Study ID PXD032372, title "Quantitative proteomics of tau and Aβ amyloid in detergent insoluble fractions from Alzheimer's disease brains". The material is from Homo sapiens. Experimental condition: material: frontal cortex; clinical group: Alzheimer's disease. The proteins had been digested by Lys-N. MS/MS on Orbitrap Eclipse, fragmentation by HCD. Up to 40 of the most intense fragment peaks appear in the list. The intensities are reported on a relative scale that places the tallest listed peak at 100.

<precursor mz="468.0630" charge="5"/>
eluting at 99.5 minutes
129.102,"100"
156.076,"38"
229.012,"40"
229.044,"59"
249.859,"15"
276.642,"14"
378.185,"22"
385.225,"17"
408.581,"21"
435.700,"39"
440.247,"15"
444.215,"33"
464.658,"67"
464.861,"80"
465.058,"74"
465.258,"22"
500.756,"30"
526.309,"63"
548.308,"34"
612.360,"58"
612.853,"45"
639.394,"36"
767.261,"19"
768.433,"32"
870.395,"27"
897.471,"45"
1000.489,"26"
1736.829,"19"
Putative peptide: KREATADDLIKVVEELTRIH
Chance of being right: 90%
Modifications: none
Theoretical neutral mass: 2335.2860 Da
Explained intensity: 69%
Cleavages seen: 9 of 19
Source protein: DNA damage-binding protein 1 (DDB1, Q16531)
Protein's organism: Homo sapiens
Measured neutral mass: 2335.279 Da
Fragment matches: 464.861 [precursor-NH3^5+i] | 465.058 [precursor-NH3^5+2i] | 464.658 [precursor-NH3^5] | 526.309 [y4] | 612.360 [y10^2] | 897.471 [y7] | 435.700 [b8-NH3^2] | 156.076 [y1] | 639.394 [y5] | 548.308 [y9^2] | 444.215 [b8^2] | 768.433 [y6] | 500.756 [b9^2] | 870.395 [b8-NH3] | 1000.489 [b9] | 378.185 [b7-NH3^2] | 465.258 [precursor-NH3^5+3i] | 408.581 [y10^3]